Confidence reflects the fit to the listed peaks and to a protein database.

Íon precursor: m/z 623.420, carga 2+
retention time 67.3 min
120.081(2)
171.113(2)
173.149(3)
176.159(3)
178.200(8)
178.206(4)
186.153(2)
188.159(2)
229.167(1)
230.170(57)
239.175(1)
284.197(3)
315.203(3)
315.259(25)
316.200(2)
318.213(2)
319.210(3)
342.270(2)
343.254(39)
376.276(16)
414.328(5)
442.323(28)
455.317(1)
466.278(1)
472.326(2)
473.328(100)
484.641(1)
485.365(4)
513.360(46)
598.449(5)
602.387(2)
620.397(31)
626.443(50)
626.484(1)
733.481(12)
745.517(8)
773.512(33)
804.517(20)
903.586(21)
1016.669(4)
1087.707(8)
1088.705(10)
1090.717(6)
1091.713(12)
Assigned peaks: y1 = 376.276; y2 = 473.328; y3 = 620.397; y4 = 733.481; y5 = 804.517; y6 = 903.586; b1 = 343.254; b2 = 442.323; b3 = 513.360; b4 = 626.443; b5 = 773.512; y2-H2O = 455.317; y3-H2O = 602.387; a1 = 315.259; a2 = 414.328; a3 = 485.365; a4 = 598.449; a5 = 745.517; internal VA = 171.113; internal VAL = 284.197; imm. F = 120.081; tag ion = 230.170
Putative peptide: (+229.16)-IVALFPK(+229.16)
Match confidence: 0.99
Chemical formula: C56[13C]8H106N10[15N]2O12 | Monoisotopic mass: 1244.8262 Da | Intensity explained: 86% | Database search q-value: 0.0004 | Protein: Glycogen phosphorylase, liver form (Pygl, Q9ET01) | Organism: Mus musculus | Observed mass: 1244.825 Da | Order taken from the database: none

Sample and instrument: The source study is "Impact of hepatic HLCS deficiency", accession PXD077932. In terms of species, the sample is from Mus musculus. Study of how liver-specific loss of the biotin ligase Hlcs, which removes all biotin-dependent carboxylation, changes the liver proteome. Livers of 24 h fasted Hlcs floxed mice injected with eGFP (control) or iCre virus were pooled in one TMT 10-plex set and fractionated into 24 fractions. Conditions of this sample: run type: fraction series; material: liver; genotype: Hlcs floxed; time: 24 h fasted; tmt mix: eGFP-injected control and iCre-injected Hlcs liver knockout; fraction: 23. Cleaved with trypsin. Mass spectrometer Orbitrap Fusion Lumos, fragmentation HCD.